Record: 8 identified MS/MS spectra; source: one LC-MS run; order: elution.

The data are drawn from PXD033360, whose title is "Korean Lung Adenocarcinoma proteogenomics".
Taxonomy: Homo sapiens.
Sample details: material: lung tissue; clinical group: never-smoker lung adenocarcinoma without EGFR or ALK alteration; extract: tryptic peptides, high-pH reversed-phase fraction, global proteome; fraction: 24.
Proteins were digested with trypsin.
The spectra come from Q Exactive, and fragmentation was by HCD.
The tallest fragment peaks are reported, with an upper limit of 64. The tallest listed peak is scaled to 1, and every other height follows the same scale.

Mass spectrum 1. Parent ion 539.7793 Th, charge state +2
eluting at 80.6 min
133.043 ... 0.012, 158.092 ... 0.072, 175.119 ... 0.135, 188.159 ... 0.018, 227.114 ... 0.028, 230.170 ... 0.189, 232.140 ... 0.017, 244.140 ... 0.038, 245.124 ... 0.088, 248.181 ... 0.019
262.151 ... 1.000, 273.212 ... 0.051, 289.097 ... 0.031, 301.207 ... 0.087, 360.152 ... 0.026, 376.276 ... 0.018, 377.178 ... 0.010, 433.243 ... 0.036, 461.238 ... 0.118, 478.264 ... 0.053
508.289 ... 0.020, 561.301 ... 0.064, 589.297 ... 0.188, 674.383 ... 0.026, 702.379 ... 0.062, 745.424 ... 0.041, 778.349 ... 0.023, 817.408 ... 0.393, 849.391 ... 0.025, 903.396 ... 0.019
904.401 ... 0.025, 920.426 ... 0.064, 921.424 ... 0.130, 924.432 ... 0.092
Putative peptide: (+229.16)-AC(+57.02)QLDSR
Match confidence: 99%
Modifications: a TMT 6/10/11-plex tag on the N-terminus and carbamidomethylation on C2; Protein's organism: Homo sapiens
Assigned peaks:
- imm(C(cam)), 133.043
- y1-NH3, 158.092
- y1, 175.119
- intact tag, 230.170
- y2-H2O, 244.140
- y2-NH3, 245.124
- y2, 262.151
- a1, 273.212
- C(+57.02)Q internal, 289.097
- b1, 301.207
- y3-NH3, 360.152
- y3, 377.178
- a2, 433.243
- b2, 461.238
- a3, 561.301
- b3, 589.297
- a4, 674.383
- b4, 702.379
- y6, 778.349
- b5, 817.408

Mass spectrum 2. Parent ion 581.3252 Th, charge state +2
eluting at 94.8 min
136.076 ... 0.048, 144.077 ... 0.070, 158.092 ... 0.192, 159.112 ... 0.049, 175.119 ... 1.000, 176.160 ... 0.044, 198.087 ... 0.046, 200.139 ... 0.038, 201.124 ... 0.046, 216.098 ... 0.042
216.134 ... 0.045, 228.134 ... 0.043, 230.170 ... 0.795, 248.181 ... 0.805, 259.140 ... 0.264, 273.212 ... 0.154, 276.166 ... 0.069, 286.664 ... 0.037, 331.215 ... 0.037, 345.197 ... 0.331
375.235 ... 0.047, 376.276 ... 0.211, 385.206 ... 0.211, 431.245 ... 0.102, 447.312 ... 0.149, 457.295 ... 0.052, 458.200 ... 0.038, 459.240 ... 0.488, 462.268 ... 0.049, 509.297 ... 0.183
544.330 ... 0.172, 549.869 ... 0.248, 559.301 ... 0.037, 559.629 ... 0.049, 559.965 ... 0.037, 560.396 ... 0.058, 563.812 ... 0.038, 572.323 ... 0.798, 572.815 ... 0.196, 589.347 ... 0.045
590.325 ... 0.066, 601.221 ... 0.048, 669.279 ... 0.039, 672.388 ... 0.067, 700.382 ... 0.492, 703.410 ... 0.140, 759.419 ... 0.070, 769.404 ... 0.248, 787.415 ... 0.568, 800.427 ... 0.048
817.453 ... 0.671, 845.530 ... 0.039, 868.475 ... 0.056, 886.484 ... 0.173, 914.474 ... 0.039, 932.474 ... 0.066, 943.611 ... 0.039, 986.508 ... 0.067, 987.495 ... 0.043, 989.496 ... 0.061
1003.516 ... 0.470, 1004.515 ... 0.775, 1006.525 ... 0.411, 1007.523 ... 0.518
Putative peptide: (+229.16)-DNLQSVTR
Match confidence: 99%
Modifications: a TMT 6/10/11-plex tag on the N-terminus; Protein's organism: Homo sapiens
Assigned peaks:
- y1-NH3, 158.092
- y1, 175.119
- QS-H2O internal, 198.087
- NL-CO internal, 200.139
- VT internal, 201.124
- QS internal, 216.098
- NL internal, 228.134
- intact tag, 230.170
- y2-NH3, 259.140
- y2, 276.166
- y5-H2O^2+, 286.664
- b1, 345.197
- y3, 375.235
- a2, 431.245
- b2, 459.240
- y4, 462.268
- a3, 544.330
- b3, 572.323
- precursor-NH3^2+, 572.815
- y5, 590.325
- a4, 672.388
- b4, 700.382
- y6, 703.410
- a5, 759.419
- b5-H2O, 769.404
- b5, 787.415
- y7-NH3, 800.427
- y7, 817.453
- b6-H2O, 868.475
- b6, 886.484

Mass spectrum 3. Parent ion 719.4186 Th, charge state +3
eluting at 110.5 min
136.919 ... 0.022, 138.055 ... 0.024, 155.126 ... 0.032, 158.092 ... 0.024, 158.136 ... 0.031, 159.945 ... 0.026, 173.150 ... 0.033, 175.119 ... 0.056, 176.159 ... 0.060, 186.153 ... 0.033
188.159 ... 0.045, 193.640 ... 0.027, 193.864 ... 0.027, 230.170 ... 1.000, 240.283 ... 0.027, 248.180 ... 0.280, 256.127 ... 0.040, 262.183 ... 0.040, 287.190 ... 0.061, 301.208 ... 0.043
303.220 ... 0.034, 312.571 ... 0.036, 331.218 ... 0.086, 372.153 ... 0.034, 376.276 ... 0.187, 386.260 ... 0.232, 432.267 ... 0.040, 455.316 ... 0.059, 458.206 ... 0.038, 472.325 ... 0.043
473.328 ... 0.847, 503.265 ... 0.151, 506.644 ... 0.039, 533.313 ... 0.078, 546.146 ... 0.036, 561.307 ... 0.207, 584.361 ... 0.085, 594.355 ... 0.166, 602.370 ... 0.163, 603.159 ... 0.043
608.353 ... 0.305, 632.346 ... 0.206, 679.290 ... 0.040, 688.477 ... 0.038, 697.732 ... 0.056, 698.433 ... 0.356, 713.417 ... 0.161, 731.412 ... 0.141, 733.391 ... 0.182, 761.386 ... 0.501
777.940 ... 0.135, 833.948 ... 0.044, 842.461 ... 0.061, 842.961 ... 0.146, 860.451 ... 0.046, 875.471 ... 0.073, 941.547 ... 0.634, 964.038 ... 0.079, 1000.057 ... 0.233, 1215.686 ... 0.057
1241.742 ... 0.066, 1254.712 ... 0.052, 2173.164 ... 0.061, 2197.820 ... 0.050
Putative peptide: (+229.16)-TTEAEPK(+229.16)PLEEPK(+229.16)
Match confidence: 99%
Modifications: a TMT 6/10/11-plex tag on the N-terminus, a TMT 6/10/11-plex tag on K7 and a TMT 6/10/11-plex tag on K13; Protein's organism: Homo sapiens
Assigned peaks:
- intact tag, 230.170
- a1, 303.220
- b1, 331.218
- y1, 376.276
- b2, 432.267
- y2-H2O, 455.316
- y2, 473.328
- a3, 533.313
- b3, 561.307
- y3-H2O, 584.361
- y3, 602.370
- b7^2+, 608.353
- b4, 632.346
- y8^2+, 698.433
- b9^2+, 713.417
- y4, 731.412
- a5, 733.391
- b5, 761.386
- b10^2+, 777.940
- b11-NH3^2+, 833.948
- b11^2+, 842.461
- y6, 941.547
- b7, 1215.686

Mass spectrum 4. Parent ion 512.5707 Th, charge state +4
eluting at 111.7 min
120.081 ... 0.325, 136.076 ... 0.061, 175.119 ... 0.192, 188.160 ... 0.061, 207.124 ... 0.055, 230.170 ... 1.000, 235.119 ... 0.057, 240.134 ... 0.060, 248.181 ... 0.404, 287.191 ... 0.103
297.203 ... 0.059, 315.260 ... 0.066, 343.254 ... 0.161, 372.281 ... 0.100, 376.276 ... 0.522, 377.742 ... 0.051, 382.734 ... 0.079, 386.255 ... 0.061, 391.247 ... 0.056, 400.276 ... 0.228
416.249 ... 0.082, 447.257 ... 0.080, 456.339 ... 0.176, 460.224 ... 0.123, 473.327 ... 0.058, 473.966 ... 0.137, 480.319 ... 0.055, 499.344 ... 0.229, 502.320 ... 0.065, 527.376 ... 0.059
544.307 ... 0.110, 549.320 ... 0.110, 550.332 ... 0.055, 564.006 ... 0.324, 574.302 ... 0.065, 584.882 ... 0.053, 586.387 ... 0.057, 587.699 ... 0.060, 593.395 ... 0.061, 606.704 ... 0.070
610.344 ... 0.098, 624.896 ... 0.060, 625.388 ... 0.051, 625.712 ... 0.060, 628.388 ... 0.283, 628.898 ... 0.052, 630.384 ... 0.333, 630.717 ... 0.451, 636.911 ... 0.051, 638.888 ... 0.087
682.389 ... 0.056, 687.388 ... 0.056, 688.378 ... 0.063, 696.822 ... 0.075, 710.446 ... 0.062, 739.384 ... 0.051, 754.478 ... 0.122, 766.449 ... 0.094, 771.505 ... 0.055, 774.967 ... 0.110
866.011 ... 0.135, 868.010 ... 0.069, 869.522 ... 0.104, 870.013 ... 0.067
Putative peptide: (+229.16)-GIVEFSGK(+229.16)PAARK(+229.16)
Match confidence: 99%
Modifications: a TMT 6/10/11-plex tag on the N-terminus, a TMT 6/10/11-plex tag on K8 and a TMT 6/10/11-plex tag on K13; Protein's organism: Homo sapiens
Assigned peaks:
- imm(F), 120.081
- intact tag, 230.170
- PAA internal, 240.134
- b1, 287.191
- a2, 372.281
- y1, 376.276
- y5-NH3^2+, 377.742
- y5^2+, 386.255
- b2, 400.276
- y9^3+, 473.966
- b3, 499.344
- SGK(+229.16) internal, 502.320
- y7-NH3^2+, 584.882
- y3-NH3, 586.387
- y12^3+, 587.699
- y7^2+, 593.395
- b4, 628.388
- y8^2+, 636.911
- b8^2+, 638.888
- y9^2+, 710.446
- y5-NH3, 754.478
- y10-NH3^2+, 766.449
- y5, 771.505
- y10^2+, 774.967

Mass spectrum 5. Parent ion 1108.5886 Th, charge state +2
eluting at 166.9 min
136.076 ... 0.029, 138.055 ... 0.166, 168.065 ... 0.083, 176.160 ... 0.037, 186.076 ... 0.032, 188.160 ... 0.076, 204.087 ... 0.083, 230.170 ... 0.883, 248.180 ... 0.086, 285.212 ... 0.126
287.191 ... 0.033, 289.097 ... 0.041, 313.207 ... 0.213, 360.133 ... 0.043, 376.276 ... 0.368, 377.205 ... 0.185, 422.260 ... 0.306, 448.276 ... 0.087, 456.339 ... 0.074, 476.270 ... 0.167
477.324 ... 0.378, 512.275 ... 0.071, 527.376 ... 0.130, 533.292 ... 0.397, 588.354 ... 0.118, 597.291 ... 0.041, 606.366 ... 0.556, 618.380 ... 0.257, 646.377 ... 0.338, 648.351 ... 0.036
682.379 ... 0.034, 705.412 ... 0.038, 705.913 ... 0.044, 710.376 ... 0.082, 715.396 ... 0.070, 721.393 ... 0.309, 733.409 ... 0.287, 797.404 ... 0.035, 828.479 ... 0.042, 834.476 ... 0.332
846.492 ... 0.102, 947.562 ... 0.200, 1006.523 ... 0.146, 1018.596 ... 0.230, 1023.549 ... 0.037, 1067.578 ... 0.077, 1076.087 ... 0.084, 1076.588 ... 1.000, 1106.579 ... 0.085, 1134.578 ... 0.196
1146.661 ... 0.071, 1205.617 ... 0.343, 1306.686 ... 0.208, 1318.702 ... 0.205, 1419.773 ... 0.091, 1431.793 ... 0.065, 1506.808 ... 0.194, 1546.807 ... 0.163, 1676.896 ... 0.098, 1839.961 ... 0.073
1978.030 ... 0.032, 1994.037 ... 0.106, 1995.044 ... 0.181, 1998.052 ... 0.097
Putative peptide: (+229.16)-M(+15.99)YGISLC(+57.02)QAILDETK(+229.16)
Match confidence: 99%
Modifications: a TMT 6/10/11-plex tag on the N-terminus, oxidation on M1, carbamidomethylation on C7 and a TMT 6/10/11-plex tag on K15; Protein's organism: Homo sapiens
Assigned peaks:
- imm(Y), 136.076
- intact tag, 230.170
- C(+57.02)QA internal, 360.133
- y1, 376.276
- b1, 377.205
- b2-CH4SO, 476.270
- y2, 477.324
- a2, 512.275
- b3-CH4SO, 533.292
- y3-H2O, 588.354
- b3, 597.291
- y3, 606.366
- b4-CH4SO, 646.377
- a4, 682.379
- b4, 710.376
- y4, 721.393
- b5-CH4SO, 733.409
- b5, 797.404
- y5, 834.476
- b6-CH4SO, 846.492
- y6, 947.562
- b7-CH4SO, 1006.523
- y7, 1018.596
- precursor-CH4SO^2+, 1076.588
- b8-CH4SO, 1134.578
- y8, 1146.661
- b9-CH4SO, 1205.617
- y9, 1306.686
- b10-CH4SO, 1318.702
- y10, 1419.773
- b11-CH4SO, 1431.793
- y11, 1506.808
- b12-CH4SO, 1546.807
- y13, 1676.896
- y14, 1839.961

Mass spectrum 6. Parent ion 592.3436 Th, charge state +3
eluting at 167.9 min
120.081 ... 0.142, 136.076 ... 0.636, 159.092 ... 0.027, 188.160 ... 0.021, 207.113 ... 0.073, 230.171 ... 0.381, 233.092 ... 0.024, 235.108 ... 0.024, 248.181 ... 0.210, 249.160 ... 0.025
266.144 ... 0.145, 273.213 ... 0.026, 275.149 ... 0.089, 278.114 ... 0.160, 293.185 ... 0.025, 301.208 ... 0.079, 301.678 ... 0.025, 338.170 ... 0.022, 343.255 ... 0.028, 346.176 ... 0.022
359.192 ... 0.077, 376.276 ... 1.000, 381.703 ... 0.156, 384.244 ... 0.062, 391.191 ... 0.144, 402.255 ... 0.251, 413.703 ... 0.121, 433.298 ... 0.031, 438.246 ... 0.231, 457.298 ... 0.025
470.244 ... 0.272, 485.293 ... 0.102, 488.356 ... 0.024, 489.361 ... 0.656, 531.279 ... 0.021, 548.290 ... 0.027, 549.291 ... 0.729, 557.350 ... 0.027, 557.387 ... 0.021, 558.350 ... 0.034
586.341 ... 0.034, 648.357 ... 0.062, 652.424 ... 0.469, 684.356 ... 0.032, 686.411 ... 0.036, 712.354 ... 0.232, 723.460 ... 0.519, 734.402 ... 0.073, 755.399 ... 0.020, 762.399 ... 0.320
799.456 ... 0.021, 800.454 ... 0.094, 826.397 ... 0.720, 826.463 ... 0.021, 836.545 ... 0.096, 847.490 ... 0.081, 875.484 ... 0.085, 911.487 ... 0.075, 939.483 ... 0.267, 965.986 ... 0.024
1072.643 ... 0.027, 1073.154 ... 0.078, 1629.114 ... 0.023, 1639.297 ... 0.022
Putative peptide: (+229.16)-ATM(+15.99)YNLLAYIK(+229.16)
Match confidence: 99%
Modifications: a TMT 6/10/11-plex tag on the N-terminus, oxidation on M3 and a TMT 6/10/11-plex tag on K11; Protein's organism: Homo sapiens
Assigned peaks:
- imm(Y), 136.076
- AY-CO internal, 207.113
- intact tag, 230.171
- AY internal, 235.108
- a1, 273.213
- YN internal, 278.114
- b1, 301.208
- y1, 376.276
- b2-H2O, 384.244
- b2, 402.255
- b3-CH4SO, 485.293
- y2, 489.361
- b3-H2O, 531.279
- b3, 549.291
- precursor-H2O^3+, 586.341
- b4-CH4SO, 648.357
- y3, 652.424
- a4, 684.356
- b4, 712.354
- y4, 723.460
- b5-CH4SO, 762.399
- b5, 826.397
- y5, 836.545
- b6-CH4SO, 875.484
- a6, 911.487
- b6, 939.483

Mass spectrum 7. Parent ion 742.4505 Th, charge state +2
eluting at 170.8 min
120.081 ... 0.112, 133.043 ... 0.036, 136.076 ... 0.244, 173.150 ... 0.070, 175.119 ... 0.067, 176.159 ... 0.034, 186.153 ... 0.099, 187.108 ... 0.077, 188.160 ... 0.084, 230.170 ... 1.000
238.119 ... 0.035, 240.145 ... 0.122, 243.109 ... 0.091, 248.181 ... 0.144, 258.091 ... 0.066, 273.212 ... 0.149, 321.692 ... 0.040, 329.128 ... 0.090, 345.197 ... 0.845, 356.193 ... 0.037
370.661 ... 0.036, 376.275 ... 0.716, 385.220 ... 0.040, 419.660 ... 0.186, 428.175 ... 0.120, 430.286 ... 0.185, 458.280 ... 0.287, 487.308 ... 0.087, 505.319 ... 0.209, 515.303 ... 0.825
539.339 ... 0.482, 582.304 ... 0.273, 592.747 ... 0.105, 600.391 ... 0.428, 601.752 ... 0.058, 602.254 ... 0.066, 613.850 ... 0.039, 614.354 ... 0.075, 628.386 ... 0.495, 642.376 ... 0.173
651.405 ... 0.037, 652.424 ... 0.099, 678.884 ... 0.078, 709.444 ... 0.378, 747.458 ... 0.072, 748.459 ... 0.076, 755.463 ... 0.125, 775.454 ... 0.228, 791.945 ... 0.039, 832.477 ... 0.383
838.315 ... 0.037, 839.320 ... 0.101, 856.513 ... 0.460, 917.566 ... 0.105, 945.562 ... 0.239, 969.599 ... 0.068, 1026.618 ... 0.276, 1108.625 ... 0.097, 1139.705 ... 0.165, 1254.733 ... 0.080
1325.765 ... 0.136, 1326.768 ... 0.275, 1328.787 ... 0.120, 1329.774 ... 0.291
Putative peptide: (+229.16)-DLGIFGLYK(+229.16)
Match confidence: 99%
Modifications: a TMT 6/10/11-plex tag on the N-terminus and a TMT 6/10/11-plex tag on K9; Protein's organism: Homo sapiens
Assigned peaks:
- imm(F), 120.081
- imm(Y), 136.076
- intact tag, 230.170
- b1, 345.197
- y1, 376.275
- a2, 430.286
- b2, 458.280
- a3, 487.308
- b3, 515.303
- y2, 539.339
- a4, 600.391
- b4, 628.386
- y3, 652.424
- y4, 709.444
- a5, 747.458
- b5, 775.454
- b6, 832.477
- y5, 856.513
- a7, 917.566
- b7, 945.562
- y6, 969.599
- y7, 1026.618
- b8, 1108.625
- y8, 1139.705

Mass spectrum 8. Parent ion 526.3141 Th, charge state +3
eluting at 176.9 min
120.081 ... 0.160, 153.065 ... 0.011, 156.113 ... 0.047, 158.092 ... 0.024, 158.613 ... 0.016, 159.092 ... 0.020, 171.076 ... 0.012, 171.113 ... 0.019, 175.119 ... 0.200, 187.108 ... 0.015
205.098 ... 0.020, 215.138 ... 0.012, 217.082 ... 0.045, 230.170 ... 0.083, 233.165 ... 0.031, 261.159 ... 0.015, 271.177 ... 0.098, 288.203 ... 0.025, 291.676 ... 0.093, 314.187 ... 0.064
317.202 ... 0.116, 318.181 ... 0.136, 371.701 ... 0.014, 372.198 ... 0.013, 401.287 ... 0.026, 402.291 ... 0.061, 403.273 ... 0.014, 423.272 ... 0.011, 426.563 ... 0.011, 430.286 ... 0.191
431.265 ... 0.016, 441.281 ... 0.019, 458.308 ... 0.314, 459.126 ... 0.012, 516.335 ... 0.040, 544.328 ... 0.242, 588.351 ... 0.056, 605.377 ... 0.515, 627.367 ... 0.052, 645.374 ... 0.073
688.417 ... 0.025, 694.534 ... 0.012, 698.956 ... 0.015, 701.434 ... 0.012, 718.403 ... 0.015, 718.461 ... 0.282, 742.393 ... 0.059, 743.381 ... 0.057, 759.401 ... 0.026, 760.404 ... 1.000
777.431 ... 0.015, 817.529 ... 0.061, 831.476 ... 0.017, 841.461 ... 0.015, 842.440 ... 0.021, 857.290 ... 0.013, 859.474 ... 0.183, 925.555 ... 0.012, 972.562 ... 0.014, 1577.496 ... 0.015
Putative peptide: (+229.16)-SLNTDVLFGLLR
Match confidence: 99%
Modifications: a TMT 6/10/11-plex tag on the N-terminus; Protein's organism: Homo sapiens
Assigned peaks:
- imm(F), 120.081
- y1-NH3, 158.092
- GL internal, 171.113
- y1, 175.119
- FG internal, 205.098
- TD internal, 217.082
- intact tag, 230.170
- LF-CO internal, 233.165
- LF internal, 261.159
- y2-NH3, 271.177
- y2, 288.203
- b1, 317.202
- LFG internal, 318.181
- y3, 401.287
- a2, 402.291
- b2, 430.286
- LFGL internal, 431.265
- y4-NH3, 441.281
- y4, 458.308
- a3, 516.335
- b3, 544.328
- y5-NH3, 588.351
- y5, 605.377
- b4-H2O, 627.367
- b4, 645.374
- y6-NH3, 701.434
- y6, 718.461
- b5-H2O, 742.393
- b5-NH3, 743.381
- b5, 760.404
- y7, 817.529
- a6, 831.476
- b6-H2O, 841.461
- b6-NH3, 842.440
- b6, 859.474
- b7, 972.562